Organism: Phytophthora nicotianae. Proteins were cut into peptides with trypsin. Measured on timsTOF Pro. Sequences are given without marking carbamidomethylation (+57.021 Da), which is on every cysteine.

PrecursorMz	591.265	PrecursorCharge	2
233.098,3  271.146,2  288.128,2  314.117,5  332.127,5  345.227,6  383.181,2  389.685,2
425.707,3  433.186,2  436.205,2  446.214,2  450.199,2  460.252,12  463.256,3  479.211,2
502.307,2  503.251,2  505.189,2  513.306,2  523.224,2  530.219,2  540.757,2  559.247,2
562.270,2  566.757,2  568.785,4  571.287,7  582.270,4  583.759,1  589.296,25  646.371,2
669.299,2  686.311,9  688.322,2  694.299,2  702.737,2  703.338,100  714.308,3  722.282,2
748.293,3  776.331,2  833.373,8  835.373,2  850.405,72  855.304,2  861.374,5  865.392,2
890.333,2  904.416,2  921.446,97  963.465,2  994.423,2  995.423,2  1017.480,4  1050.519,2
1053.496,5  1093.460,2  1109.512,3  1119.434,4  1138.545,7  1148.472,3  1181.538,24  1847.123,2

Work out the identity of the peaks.
- y3 +AVR, 345.227
- y4 +D, 460.252
- y5 +E, 589.296
- y6 +N, 703.338
- y7 +F, 850.405
- y7^2, 425.707
- y8 +A, 921.446
- b3 +EMA, 332.127
- b6 +FNE, 722.282
- y5-18, 571.287
- y6-17, 686.311
- y7-17, 833.373
- y8-17, 904.416
- b3-18, 314.117
- b8-18, 890.333
- a2, 233.098
- precursor-18^2, 582.270

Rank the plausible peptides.
EMAFNEDAVR
Reliability: 0.99

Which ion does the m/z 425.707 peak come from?
Identity of m/z 425.707: y7^2 - the last 7 residues (FNEDAVR), charge 2+.

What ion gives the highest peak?
m/z 703.338 represents y6, namely the last 6 residues (NEDAVR), charge 1+.